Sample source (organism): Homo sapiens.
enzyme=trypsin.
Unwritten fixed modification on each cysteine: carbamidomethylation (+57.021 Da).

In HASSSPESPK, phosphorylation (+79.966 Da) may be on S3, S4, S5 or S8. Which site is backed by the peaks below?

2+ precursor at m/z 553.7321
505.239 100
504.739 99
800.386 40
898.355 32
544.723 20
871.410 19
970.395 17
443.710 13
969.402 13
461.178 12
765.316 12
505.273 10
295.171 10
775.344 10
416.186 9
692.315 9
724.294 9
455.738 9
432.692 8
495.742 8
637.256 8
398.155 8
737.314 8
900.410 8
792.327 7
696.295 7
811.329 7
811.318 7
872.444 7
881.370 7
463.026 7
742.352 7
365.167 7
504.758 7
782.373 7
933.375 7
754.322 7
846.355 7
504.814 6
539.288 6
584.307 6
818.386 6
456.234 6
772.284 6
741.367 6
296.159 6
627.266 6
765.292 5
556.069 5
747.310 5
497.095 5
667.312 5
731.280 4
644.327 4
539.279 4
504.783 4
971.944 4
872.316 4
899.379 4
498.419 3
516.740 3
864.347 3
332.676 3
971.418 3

For y5+ at 637.256 and b7+ at 696.295, S8 gives a match and placement on S5 gives none. The evidence from y5+ at 637.256, b7+ at 696.295 and y6+ at 724.294 fits S8 and not S4. Agreement with y5+ at 637.256, b7+ at 696.295 and y6+ at 724.294 is found for S8 but not for S3. Site = S8; peptide = HASSSPES[Phospho]PK.

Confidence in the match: very strong
Fragment assignments:
504.739  p-H3PO4++
539.279  y5-H3PO4+
544.723  p-H2O++
637.256  y5+
696.295  b7+
724.294  y6+
765.316  b8-H3PO4+
800.386  y8-H3PO4+
811.318  y7+
871.410  y9-H3PO4+
898.355  y8+
969.402  y9+